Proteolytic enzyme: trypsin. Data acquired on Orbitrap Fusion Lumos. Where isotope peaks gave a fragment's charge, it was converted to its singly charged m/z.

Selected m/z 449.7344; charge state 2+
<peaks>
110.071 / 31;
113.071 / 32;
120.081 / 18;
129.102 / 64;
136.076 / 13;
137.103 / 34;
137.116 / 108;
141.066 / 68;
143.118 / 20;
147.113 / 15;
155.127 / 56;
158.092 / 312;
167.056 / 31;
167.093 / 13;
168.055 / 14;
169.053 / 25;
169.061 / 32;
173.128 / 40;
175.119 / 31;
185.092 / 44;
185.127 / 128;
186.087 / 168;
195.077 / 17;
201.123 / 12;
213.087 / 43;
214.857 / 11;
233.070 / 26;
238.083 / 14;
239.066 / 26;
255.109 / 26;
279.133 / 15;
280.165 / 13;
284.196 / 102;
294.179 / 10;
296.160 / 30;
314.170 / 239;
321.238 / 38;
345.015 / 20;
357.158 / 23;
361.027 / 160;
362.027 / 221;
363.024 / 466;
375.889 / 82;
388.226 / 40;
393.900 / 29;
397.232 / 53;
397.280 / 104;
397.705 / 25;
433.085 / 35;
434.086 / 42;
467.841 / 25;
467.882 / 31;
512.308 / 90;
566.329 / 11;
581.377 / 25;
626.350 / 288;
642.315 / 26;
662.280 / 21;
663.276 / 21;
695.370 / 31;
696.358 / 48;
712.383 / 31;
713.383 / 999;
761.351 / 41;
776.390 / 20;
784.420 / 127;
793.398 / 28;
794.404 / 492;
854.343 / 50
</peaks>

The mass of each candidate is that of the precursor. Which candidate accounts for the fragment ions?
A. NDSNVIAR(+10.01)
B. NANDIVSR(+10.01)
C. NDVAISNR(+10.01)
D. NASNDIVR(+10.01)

D; NASNDIVR(+10.01). Number of matched b and y ions: 2 for A, 4 for B, 2 for C and 8 for D.

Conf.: 99%
Ions assigned: 158.09 is a2, 169.06 is b2-NH3, 185.13 is y1, 186.09 is b2, 255.11 is b3-H2O, 284.20 is y2, 397.28 is y3, 512.31 is y4, 626.35 is y5, 695.37 is y6-H2O, 696.36 is y6-NH3, 713.38 is y6, 784.42 is y7